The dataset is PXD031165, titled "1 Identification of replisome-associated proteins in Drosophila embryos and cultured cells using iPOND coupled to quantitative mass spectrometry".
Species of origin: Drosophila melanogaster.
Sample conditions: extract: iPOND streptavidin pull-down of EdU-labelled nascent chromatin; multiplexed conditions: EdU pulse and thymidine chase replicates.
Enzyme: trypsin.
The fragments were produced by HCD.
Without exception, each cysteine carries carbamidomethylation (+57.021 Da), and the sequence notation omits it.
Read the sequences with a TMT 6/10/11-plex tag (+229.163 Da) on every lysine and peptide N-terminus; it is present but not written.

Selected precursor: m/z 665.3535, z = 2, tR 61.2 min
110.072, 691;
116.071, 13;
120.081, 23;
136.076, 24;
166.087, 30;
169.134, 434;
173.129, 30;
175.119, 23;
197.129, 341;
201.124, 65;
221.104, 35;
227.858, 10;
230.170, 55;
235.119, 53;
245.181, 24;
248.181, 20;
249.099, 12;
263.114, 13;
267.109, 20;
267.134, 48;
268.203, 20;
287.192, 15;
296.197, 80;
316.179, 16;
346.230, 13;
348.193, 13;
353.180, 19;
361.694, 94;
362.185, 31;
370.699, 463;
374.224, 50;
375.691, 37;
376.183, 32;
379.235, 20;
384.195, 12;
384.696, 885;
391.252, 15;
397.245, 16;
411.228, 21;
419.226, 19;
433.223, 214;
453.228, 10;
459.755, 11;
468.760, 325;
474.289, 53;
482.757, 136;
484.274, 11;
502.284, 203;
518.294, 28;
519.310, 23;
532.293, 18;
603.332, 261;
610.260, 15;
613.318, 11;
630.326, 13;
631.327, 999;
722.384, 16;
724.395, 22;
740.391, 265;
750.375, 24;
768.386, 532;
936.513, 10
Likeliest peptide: GSQEHPVVTF - 0.99
Modifications: only the fixed ones
Chemical formula: C57[13C]4H93N14[15N]O18
Explained intensity: 81%
Taxon: Drosophila melanogaster
Specificity: one end was not made by the enzyme
Residues whose order the peaks leave open: none
Assigned peaks: imm H 110.07, imm F 120.08, y1+ 166.09, int(PV-CO) 169.13, int(VT-CO) 173.13, int(PV) 197.13, int(VT) 201.12, tag ion 230.17, int(HP) 235.12, int(EH-H2O) 249.10, int(EH) 267.11, y2+ 267.13, b1+ 287.19, int(PVV) 296.20, a2+ 346.23, y3-H2O+ 348.19, b2+ 374.22, b5-H2O++ 375.69, b5-NH3++ 376.18, b5++ 384.70, int(PVVT) 397.25, b6++ 433.22, a3+ 474.29, b7++ 482.76, b3-H2O+ 484.27, b3+ 502.28, b8++ 532.29, a4+ 603.33, b4-H2O+ 613.32, b4+ 631.33, a5+ 740.39, b5-H2O+ 750.38, b5+ 768.39